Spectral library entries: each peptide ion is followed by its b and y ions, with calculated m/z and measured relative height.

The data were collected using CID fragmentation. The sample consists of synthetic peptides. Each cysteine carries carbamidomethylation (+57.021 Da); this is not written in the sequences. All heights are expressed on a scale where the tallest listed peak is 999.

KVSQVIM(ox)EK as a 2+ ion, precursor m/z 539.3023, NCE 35
222.1343 15 b4^2
228.1707 112 b2
276.1554 115 y2
315.2027 77 b3
318.1753 29 y5^2
328.2105 7 b6^2
382.2046 11 y6^2
401.7282 17 b7^2
423.1908 301 y3
425.7206 26 y7^2
443.2613 43 b4
466.2495 62 b8^2
475.2548 86 y8^2
542.3297 17 b5
635.3433 188 y5
655.4138 268 b6
763.4019 65 y6
802.4492 149 b7
850.4339 999 y7
931.4918 232 b8
949.5023 579 y8

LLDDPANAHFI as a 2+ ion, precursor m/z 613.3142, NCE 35
227.1754 246 b2
279.1703 40 y2
301.1583 1 y5^2
342.2024 134 b3
385.2032 77 y7^2
416.2292 93 y3
442.7167 13 y8^2
457.2293 423 b4
474.2327 20 b9^2
487.2664 97 y4
500.2302 45 y9^2
547.7669 137 b10^2
554.2820 20 b5
556.7722 138 y10^2
601.3093 74 y5
625.3192 40 b6
672.3464 51 y6
739.3621 50 b7
769.3992 851 y7
810.3992 51 b8
884.4261 249 y8
947.4581 56 b9
999.4531 999 y9
1094.5265 9 b10
1112.5371 37 y10

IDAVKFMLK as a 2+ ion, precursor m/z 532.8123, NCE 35
229.1183 168 b2
260.1969 54 y2
264.1630 4 b5^2
300.1554 196 b3
333.7040 27 y5^2
337.6972 2 b6^2
383.2382 14 y6^2
391.2374 49 y3
399.2238 58 b4
403.2175 7 b7^2
418.7568 999 y7^2
476.2702 698 y8^2
527.3188 23 b5
538.3058 147 y4
666.4008 395 y5
674.3872 40 b6
765.4691 212 y6
805.4277 118 b7
836.5063 367 y7
918.5117 247 b8
951.5332 137 y8

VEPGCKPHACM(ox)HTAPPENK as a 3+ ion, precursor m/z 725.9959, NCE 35
229.1183 47 b2
244.1292 10 y4^2
261.1557 71 y2
328.1741 2 y6^2
383.1925 2 b4
390.1983 2 y3
447.2274 10 y8^2
487.2511 9 y4
488.7371 11 b9^2
520.7451 11 y9^2
543.2231 6 b5
568.7524 13 b10^2
584.3038 124 y5
655.3409 57 y6
704.8085 329 y12^2
753.3348 112 y13^2
756.3887 26 y7
761.3234 16 b13^2
768.3709 2 b7
796.8420 104 b14^2
817.3823 41 y14^2
845.3683 57 b15^2
893.4476 22 y8
893.8947 22 b16^2
897.3976 13 y15^2
905.4298 12 b8
925.9084 42 y16^2
958.4160 105 b17^2
974.4348 999 y17^2
976.4669 38 b9
1038.9561 7 y18^2
1040.4829 13 y9
1200.5135 4 y10
1271.5507 7 y11
1592.6766 8 b14

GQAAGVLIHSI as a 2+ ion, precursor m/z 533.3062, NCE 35
186.0873 43 b2
219.1339 28 y2
257.1244 53 b3
291.6841 1 y5^2
328.1616 52 b4
341.2183 15 y6^2
356.1928 145 y3
369.7291 2 y7^2
385.1830 18 b5
405.2476 3 y8^2
424.2429 240 b9^2
440.7662 13 y9^2
467.7589 999 b10^2
469.2769 99 y4
484.2514 102 b6
504.7955 14 y10^2
582.3610 207 y5
597.3355 41 b7
681.4294 28 y6
710.4196 110 b8
738.4509 147 y7
809.4880 108 y8
847.4785 76 b9
880.5251 120 y9
934.5105 98 b10
1008.5837 1 y10

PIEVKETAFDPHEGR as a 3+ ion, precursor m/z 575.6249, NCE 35
175.1190 11 y1
181.0951 1 y3^2
211.1441 52 b2
232.1404 88 y2
249.6246 153 y4^2
284.1787 9 b5^2
298.1510 999 y5^2
340.1867 79 b3
348.7000 14 b6^2
355.6645 40 y6^2
361.1830 161 y3
399.2238 9 b7^2
429.1987 63 y7^2
439.2551 66 b4
464.7172 34 y8^2
498.2419 148 y4
508.2766 39 b9^2
515.2410 55 y9^2
565.7900 298 b10^2
567.3501 171 b5
579.7623 7 y10^2
595.2947 385 y5
614.3164 10 b11^2
643.8098 116 y11^2
682.8459 35 b12^2
693.3441 201 y12^2
696.3926 21 b6
710.3217 78 y6
747.3672 107 b13^2
757.8654 500 y13^2
775.8779 14 b14^2
797.4404 16 b7
814.4073 125 y14^2
857.3900 68 y7
868.4775 36 b8
928.4272 20 y8
1015.5459 31 b9
1029.4749 21 y9
1130.5729 392 b10
1158.5175 6 y10
1227.6256 1 b11
1286.6124 2 y11